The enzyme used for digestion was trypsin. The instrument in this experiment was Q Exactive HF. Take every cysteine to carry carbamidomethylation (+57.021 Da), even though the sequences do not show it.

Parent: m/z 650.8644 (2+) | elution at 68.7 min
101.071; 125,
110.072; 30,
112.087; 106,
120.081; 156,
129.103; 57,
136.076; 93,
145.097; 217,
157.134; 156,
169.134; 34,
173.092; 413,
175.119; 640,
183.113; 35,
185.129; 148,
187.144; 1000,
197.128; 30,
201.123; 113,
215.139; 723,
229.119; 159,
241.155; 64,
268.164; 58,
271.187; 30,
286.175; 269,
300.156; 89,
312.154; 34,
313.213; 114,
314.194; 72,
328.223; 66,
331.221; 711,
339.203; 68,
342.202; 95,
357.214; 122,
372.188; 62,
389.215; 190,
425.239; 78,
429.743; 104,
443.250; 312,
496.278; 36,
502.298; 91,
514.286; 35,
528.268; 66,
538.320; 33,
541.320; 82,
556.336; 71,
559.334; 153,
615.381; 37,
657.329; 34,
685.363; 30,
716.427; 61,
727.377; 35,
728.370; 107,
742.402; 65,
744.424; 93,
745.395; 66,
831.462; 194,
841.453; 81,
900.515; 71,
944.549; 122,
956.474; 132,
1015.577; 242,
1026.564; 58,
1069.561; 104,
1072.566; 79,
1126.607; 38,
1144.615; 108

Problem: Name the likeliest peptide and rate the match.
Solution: TLLDIADLDRR [0.99]

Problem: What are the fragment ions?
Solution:
  187.144 a2
  215.139 b2
  331.221 y2
  175.119 y1
  443.250 b4
  229.119 internal LD
  157.134 internal IA-CO
  559.334 y4
  185.129 internal IA
  956.474 y8-NH3
  201.123 internal LD-CO
  728.370 y6-NH3
  112.087 imm R-NH3
  1069.561 y9-NH3
  429.743 y7++
  342.202 internal LLD
  300.156 internal DIA
  541.320 y4-H2O
  841.453 y7-NH3
  425.239 b4-H2O
  314.194 y2-NH3
  556.336 b5
  745.395 y6
  328.223 b3
  742.402 b7
  1126.607 b10
  657.329 y5-NH3
  538.320 b5-H2O
  197.128 b2-H2O
Another precursor seems to contribute: TAIAIDTIINQK (2+, m/z 650.88): b2 173.092, b3 286.175, b4 357.214, y3 389.215, y4 502.298, y5 615.381, y6 716.427, y7 831.462, y9 1015.577